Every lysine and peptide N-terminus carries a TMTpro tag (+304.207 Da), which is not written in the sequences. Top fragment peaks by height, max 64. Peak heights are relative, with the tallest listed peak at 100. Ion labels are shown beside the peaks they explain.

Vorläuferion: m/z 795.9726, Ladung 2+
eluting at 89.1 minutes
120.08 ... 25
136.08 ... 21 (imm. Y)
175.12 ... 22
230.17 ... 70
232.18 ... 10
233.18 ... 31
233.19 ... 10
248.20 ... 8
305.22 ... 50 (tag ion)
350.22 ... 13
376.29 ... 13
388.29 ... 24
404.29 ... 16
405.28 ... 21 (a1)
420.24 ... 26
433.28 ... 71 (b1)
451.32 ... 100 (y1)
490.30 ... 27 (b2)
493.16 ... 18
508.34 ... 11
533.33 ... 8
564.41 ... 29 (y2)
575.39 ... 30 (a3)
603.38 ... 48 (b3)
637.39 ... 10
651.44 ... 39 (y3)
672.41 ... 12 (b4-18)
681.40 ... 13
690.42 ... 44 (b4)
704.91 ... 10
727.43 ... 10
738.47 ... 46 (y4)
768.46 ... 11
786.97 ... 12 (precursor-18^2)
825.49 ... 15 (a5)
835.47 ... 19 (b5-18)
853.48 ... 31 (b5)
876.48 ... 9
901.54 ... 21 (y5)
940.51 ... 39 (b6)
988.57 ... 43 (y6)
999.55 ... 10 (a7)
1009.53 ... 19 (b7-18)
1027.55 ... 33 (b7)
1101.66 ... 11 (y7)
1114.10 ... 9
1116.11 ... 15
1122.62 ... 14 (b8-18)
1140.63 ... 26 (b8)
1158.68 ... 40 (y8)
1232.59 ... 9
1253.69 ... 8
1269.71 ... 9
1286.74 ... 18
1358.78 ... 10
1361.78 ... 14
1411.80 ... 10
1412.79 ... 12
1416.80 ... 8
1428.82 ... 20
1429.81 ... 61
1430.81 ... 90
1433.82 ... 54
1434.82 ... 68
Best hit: QGLSYSSLK (fairly confident, 90%)
PTMs: only the fixed ones
Formula: C59[13C]14H121N13[15N]4O21
Precursor mass error: +2.0 ppm
Share of listed intensity explained: 53%
Bond coverage: 8 of 8
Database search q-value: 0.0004
Protein: Interleukin-1 receptor accessory protein (Il1rap, Q61730)
Protein positions: 560-568
Stretches of unproven order: none

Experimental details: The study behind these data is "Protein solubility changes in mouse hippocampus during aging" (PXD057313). organism=Mus musculus. Experimental condition: run type: fraction series; material: hippocampus; fraction: 7. Enzyme: trypsin. MS/MS on Orbitrap Exploris 480, fragmentation by HCD.